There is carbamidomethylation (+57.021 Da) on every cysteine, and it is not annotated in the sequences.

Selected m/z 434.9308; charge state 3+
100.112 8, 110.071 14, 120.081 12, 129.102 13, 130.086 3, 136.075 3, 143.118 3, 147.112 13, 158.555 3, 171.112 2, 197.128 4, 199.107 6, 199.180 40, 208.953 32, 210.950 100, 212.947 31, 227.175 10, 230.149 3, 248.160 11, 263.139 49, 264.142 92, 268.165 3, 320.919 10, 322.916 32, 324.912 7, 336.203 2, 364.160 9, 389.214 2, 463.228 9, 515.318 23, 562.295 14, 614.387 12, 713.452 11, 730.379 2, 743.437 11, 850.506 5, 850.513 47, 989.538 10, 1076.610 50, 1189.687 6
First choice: ILPEHVVPAVTK
Estimated confidence: very high
Elemental formula: C61H103N15O16
Precursor mass error: -0.1 ppm
Explained intensity: 41%
Bonds covered: 8 of 11
Protein: Oligopeptidase A (prlC, P27298)
Protein positions: 17-28
Protein's organism: Escherichia coli
Neutral mass: 1301.771 Da
Interpreted peaks:
y1 +K 147.112
y2 +T 248.160
y5 +PAV 515.318
y6 +V 614.387
y7 +V 713.452
y8 +H 850.513
y10 +PE 1076.610
y11 +L 1189.687
b2 +IL 227.175
y1-H2O 129.102
y1-NH3 130.086
y2-H2O 230.149
a2 199.180
int(VPA) 268.165
int(HVV) 336.203
int(PEH) 364.160
int(PEHV) 463.228
int(PEHVV) 562.295
imm. H 110.071

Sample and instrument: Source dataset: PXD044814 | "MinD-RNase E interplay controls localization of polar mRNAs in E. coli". Sample source (organism): Escherichia coli. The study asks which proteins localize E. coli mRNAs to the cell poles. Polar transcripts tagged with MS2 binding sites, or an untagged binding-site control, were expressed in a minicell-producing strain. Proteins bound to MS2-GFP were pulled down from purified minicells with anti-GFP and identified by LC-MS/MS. Sample conditions: strain: chi1488 (minicell-producing); material: minicells (cell poles); extract: anti-GFP pull-down of MS2-GFP-bound RNA, on-bead tryptic digest. Proteolytic enzyme: trypsin. Data acquired on Q Exactive Plus. Note that fragments of known charge are reported as if singly charged.